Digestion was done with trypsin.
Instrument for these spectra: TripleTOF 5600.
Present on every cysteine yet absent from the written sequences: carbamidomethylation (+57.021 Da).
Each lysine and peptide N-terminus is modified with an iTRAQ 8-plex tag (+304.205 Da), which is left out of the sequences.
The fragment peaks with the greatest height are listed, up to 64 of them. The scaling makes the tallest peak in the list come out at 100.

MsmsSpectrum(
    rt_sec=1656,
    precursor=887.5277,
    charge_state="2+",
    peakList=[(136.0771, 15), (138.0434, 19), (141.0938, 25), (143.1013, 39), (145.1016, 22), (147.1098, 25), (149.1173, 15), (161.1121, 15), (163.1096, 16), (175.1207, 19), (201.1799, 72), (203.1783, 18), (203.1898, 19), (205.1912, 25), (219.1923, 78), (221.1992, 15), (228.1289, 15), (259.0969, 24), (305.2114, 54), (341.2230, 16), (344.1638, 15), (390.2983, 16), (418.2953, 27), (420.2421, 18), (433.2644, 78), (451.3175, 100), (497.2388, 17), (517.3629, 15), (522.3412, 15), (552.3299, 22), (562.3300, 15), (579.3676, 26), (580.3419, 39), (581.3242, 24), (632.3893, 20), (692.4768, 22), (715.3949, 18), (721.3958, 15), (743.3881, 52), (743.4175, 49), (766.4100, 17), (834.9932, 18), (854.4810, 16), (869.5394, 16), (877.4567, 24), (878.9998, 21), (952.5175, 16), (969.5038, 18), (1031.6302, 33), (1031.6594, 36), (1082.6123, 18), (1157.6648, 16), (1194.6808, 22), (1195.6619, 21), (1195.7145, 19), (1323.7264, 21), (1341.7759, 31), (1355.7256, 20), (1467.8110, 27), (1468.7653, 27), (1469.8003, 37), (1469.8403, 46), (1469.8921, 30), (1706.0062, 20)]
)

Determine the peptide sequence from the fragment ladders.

The neutral mass of the precursor (m/z 887.5277, 2+) is 1773.041 Da.

We read the y series from the C-terminus, starting from water plus a proton (19.018):
y1 451.3175: +432.2997 = K(+304.21)
y2 579.3676: +128.0501 = Q
y 1031.6302: +452.2626 = residues left unassigned
y 1194.6808: +163.0506 = Y
Beyond the last y ion, up to the whole peptide (MH+): 579.37 = residues left unassigned

b fragments, read from the N-terminus, starting with one proton (1.007):
b1 433.2644: +432.2571 = Q with the terminal +304.21
b2 580.3419: +147.0775 = F
b3 743.4175: +163.0756 = Y
b5 969.5038: +226.0863 = a gap consistent with E + P
b7 1195.6619: +226.1581 = perhaps L/I + L/I
b8 1323.7264: +128.0645 = Q
Taking water and the last b ion from MH+ leaves 432.31 = K(+304.21)

Reading, N- to C-terminus: QFY{226.0863}{226.1581}QK (unresolved stretches are given as masses).

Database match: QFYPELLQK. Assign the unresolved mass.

- PE: calculated 226.095, observed 226.0863
- LL: calculated 226.168, observed 226.1581
Its calculated mass is 1773.029 Da, and the precursor gives 1773.041.

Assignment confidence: 99%
Peak labels: 136.0771 [imm. Y] | 305.2114 [intact tag] | 433.2644 [b1] | 451.3175 [y1] | 562.3300 [b2-H2O] | 579.3676 [y2] | 580.3419 [b2] | 581.3242 [int. PELLQ] | 715.3949 [a3] | 743.4175 [b3] | 878.9998 [precursor-NH3++] | 969.5038 [b5] | 1031.6302 [y6] | 1194.6808 [y7] | 1195.6619 [b7] | 1323.7264 [b8] | 1341.7759 [y8]